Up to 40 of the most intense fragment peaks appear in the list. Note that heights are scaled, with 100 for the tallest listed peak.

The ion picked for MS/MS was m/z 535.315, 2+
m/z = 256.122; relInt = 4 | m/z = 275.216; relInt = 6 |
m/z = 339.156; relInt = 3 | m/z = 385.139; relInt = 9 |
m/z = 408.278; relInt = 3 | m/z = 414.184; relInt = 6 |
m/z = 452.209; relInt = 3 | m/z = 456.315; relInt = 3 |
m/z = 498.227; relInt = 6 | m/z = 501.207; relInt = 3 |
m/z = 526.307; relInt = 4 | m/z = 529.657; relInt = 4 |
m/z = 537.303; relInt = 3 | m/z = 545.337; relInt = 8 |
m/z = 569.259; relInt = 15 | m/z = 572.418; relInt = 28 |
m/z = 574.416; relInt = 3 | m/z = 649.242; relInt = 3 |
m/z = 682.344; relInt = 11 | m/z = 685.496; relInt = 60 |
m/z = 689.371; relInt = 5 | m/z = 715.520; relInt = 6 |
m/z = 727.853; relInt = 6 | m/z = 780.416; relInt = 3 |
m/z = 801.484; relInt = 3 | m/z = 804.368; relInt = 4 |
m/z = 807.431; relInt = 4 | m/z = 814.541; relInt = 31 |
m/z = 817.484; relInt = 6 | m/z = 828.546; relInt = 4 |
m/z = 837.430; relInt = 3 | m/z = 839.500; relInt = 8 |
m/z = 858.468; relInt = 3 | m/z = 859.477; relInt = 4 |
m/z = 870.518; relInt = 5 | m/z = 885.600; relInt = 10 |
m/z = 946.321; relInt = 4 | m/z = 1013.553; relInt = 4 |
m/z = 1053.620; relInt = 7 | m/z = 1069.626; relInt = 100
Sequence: SN[Ammonia-loss]AEIALLKK 55%
Measured neutral mass: 1068.615 Da
Annotated peaks:
mz,ion
385.139,b4
498.227,b5
526.307,precursor-H2O^2+
569.259,b6
572.418,y5
682.344,b7
685.496,y6
814.541,y7
1069.626,precursor

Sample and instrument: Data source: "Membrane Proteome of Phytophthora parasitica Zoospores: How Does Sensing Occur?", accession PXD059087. The material is from Phytophthora nicotianae. Sample conditions: material: zoospore flagella membrane fraction; time: zoospore stage; medium: V8 liquid medium, then 2% water agar for 7 days, zoospores released in water; extract: membrane-enriched (Mem-PER), SDS-PAGE gel band in-gel tryptic digest. Enzymatic digestion was performed using trypsin. For these measurements the instrument was timsTOF Pro.